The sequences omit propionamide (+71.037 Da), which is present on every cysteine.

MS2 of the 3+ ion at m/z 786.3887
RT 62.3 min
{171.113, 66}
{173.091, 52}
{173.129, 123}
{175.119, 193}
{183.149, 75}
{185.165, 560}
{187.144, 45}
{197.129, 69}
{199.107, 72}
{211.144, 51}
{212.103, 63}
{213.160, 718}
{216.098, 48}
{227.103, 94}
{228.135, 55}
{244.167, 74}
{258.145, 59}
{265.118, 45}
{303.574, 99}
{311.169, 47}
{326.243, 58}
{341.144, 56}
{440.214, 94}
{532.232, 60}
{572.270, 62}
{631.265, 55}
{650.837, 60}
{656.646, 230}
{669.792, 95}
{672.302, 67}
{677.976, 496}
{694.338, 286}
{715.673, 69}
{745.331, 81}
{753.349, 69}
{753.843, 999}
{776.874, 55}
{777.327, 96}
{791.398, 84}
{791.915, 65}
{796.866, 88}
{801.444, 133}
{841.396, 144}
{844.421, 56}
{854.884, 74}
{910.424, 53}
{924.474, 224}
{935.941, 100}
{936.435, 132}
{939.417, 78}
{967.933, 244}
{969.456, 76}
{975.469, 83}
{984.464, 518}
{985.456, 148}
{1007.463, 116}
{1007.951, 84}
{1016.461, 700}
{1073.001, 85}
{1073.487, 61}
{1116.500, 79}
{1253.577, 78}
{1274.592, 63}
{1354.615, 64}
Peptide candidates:
- LVLPGGIDTHTHM(ox)QFPFMGSR (firm)
Modifications: oxidation on M13 | Chemical formula: C105H161N29O29S2 | Calculated monoisotopic mass: 2356.1456 Da | Mass error: -0.6 ppm | Intensity explained: 56% | Observed mass: 2356.144 Da
Ion assignments: [(213.160, "b2"), (1016.461, "y18++"), (185.165, "a2"), (984.464, "y18-CH4SO++"), (677.976, "y18+++"), (694.338, "y6"), (967.933, "y17++"), (175.119, "y1"), (841.396, "y7"), (936.435, "y17-CH4SO++ iso1"), (1007.463, "y18-H2O++"), (935.941, "y17-CH4SO++"), (440.214, "int(PGGID)"), (796.866, "y13++"), (1073.001, "y19++"), (1007.951, "y18-NH3++"), (1116.500, "y9"), (1253.577, "y10"), (939.417, "y16++"), (969.456, "y8"), (715.673, "y19+++"), (1354.615, "y11"), (212.103, "int(PGG)"), (326.243, "b3"), (228.135, "int(GGI)")]

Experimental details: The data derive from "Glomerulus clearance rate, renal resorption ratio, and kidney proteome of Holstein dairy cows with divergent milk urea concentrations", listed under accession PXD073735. Sample source (organism): Bos taurus. The sample: strain: German Holstein; material: kidney cortex and medulla; medium: total mixed ration, 15% crude protein. The digestion used trypsin. MS instrument: Q Exactive HF.